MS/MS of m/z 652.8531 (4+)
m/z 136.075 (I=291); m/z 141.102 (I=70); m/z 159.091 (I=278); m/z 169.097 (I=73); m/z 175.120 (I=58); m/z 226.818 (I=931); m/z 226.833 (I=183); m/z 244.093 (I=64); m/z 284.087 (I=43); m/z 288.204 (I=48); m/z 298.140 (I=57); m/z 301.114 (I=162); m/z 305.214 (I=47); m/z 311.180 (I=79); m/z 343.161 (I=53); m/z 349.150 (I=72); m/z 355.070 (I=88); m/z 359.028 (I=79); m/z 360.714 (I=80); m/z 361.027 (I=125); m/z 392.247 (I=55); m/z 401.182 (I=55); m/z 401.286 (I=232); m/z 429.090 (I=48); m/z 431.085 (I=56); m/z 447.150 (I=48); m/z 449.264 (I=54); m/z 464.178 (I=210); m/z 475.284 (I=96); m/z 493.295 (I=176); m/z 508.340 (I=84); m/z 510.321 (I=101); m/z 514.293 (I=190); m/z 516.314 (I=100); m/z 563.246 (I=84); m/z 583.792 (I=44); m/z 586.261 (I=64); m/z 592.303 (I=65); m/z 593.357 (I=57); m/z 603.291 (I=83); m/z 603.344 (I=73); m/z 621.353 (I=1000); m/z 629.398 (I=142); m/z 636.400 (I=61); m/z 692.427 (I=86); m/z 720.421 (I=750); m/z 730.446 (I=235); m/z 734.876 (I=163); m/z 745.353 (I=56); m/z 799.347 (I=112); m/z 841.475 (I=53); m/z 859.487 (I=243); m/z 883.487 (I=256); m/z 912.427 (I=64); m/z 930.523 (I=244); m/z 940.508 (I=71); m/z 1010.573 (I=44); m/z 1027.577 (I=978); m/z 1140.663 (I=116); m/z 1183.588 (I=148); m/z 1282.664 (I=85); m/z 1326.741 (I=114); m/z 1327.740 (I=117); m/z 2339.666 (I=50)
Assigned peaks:
175.12  y1 +R
288.20  y2 +I
401.29  y3 +L
516.31  y4 +D
629.40  y5 +L
730.45  y6 +T
859.49  y7 +E
930.52  y8 +A
1027.58  y9 +P
514.29  y9++
1140.66  y10 +L
1326.74  y11 +W
392.25  b1 +(tmtpro)-S
493.30  b2 +T
621.35  b3 +Q
720.42  b4 +V
883.49  b5 +Y
940.51  b6 +G
1183.59  b8 +QD
1282.66  b9 +V
841.48  y7-H2O
475.28  b2-H2O
603.34  b3-H2O
593.36  a3
692.43  a4
141.10  internal PA-CO
169.10  internal PA
244.09  internal QD
298.14  internal PAE
301.11  internal GQD
343.16  internal QDV
349.15  internal YGQ
401.18  internal DVW
464.18  internal YGQD
136.08  imm. Y
159.09  imm. W
305.21  tag ion
1327.74  y11 13C
Assignment: (tmtpro)-STQVYGQDVWLPAETLDLIR
Reliability: 99%
Next best: none close
PTMs: a TMTpro tag on the N-terminus | Molecular formula: C112[13C]7H187N27[15N]2O36 | Intensity explained: 71% | Bonds covered: 18 of 19 | Neutral mass: 2607.383 Da | Residues the ladder does not order: Q7-D8

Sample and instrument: Protease for the digest: trypsin. The peptides were measured on Orbitrap Fusion Lumos.